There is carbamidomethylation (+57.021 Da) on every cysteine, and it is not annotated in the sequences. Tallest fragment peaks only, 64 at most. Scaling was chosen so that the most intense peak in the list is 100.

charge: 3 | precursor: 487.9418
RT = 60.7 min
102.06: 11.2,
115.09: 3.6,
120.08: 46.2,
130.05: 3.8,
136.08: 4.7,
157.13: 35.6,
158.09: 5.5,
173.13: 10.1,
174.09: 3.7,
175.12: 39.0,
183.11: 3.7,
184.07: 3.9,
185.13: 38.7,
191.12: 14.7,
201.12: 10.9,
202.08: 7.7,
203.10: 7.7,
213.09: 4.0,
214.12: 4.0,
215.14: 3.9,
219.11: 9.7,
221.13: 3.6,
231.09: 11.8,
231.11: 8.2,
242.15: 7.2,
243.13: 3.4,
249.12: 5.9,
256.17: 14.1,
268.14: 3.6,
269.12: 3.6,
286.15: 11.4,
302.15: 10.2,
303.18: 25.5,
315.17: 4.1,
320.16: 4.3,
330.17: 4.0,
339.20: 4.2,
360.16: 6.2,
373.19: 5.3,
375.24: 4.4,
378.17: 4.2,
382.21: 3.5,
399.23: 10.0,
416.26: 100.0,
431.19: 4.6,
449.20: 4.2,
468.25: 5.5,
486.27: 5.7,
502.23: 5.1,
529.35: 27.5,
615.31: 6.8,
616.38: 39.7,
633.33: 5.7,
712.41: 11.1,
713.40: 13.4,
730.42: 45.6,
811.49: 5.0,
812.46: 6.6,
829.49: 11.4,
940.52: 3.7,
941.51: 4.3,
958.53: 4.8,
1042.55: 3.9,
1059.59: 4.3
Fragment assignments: y1 175.12, y2 303.18, y3 416.26, y4 529.35, y5 616.38, y6 730.42, y7 829.49, y8 958.53, b2 185.13, b3 256.17, b6 633.33, y1-NH3 158.09, y2-NH3 286.15, y3-NH3 399.23, y6-H2O 712.41, y6-NH3 713.40, y7-H2O 811.49, y7-NH3 812.46, y8-H2O 940.52, y8-NH3 941.51, y9-NH3 1042.55, b5-H2O 486.27, b6-H2O 615.31, a2 157.13, int(SI-CO) 173.13, int(NS-CO) 174.09, int(SI-H2O) 183.11, int(NS-H2O) 184.07, int(AF-CO) 191.12, int(SI) 201.12, int(NS) 202.08, int(VN) 214.12, int(AF) 219.11, int(FT-CO) 221.13, int(FT-H2O) 231.11, int(LQ) 242.15, int(FT) 249.12, int(AFT-H2O) 302.15, int(NSI) 315.17, int(AFT) 320.16, int(TEV) 330.17, int(FTE-H2O) 360.16, int(FTE) 378.17, E immonium 102.06, F immonium 120.08
Proposed sequence: LAAFTEVNSILQR
Estimated confidence: 99%
Formula: C65H108N18O20; Calculated monoisotopic mass: 1460.7987 Da; Precursor error: +3.3 ppm; Share of listed intensity explained: 88%; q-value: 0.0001; Observed mass: 1460.804 Da; Order not fixed by the main ion series: L1-A2, F4-T5

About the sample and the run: Digested with trypsin. Fragmentation was done with HCD.